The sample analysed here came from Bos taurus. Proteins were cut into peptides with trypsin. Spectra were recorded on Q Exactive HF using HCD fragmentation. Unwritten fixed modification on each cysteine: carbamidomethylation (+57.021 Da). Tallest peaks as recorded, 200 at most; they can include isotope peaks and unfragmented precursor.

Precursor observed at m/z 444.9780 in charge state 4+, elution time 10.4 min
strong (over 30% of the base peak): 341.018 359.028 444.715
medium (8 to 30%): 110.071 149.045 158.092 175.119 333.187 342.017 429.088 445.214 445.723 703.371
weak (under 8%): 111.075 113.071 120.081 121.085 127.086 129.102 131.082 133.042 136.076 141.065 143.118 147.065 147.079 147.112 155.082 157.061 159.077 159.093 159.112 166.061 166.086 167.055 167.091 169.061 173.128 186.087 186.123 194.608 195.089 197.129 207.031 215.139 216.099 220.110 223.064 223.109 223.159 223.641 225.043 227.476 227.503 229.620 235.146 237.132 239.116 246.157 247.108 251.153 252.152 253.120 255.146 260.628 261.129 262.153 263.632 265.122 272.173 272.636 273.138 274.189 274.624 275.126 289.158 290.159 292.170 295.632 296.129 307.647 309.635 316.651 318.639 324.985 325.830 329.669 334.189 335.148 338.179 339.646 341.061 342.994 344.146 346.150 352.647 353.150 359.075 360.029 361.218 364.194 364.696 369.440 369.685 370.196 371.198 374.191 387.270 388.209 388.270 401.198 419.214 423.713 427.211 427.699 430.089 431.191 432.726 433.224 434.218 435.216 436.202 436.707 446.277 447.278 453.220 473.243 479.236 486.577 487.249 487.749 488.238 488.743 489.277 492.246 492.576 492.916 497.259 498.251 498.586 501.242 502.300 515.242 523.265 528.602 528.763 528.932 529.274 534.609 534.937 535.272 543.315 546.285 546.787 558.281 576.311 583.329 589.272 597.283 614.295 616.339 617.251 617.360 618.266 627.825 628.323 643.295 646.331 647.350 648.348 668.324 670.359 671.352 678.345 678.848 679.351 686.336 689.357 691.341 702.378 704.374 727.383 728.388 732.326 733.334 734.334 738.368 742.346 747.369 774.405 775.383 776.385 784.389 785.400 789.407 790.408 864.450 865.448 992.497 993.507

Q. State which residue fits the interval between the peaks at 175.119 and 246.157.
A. The gap comes to 71.038. The residue that fits is alanine (A), residue mass 71.037.

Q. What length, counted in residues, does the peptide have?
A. 16 residues long.

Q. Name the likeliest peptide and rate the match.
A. NAVHTYVQHGSHLSAR (99%)

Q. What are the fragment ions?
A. 110.071 -> imm(H), 111.075 -> imm(H) 13C, 136.076 -> imm(Y), 158.092 -> a2, 169.061 -> b2-NH3, 175.119 -> y1, 186.087 -> b2, 223.641 -> y4++, 246.157 -> y2, 292.170 -> y5++, 333.187 -> y3, 334.189 -> y3 13C, 335.148 -> b6-NH3++, 364.194 -> y7++, 364.696 -> y7++ 13C, 423.713 -> y8-H2O++, 432.726 -> y8++, 433.224 -> y8++ 13C, 487.749 -> y9-H2O++, 488.238 -> y9-NH3++, 488.743 -> y9-NH3++ 13C, 492.246 -> internal TYVQ, 498.251 -> y13+++, 498.586 -> y13+++ 13C, 501.242 -> internal VHTY, 523.265 -> b5, 534.937 -> b15+++, 535.272 -> b15+++ 13C, 546.285 -> y10++, 546.787 -> y10++ 13C, 583.329 -> y5, 589.272 -> b11-NH3++, 627.825 -> y11++, 628.323 -> y11++ 13C, 668.324 -> b6-H2O, 670.359 -> y6, 678.345 -> y12++, 678.848 -> y12++ 13C, 679.351 -> y12++ 13C2, 686.336 -> b6, 727.383 -> y7, 728.388 -> y7 13C, 738.368 -> y13-NH3++, 864.450 -> y8, 865.448 -> y8 13C, 992.497 -> y9, 993.507 -> y9 13C

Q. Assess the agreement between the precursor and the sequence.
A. Theoretical m/z = 444.9777, thus error = +0.7 ppm.

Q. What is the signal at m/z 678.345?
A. What appears at m/z 678.345 is y12++, namely the last 12 residues (TYVQHGSHLSAR), charge 2+.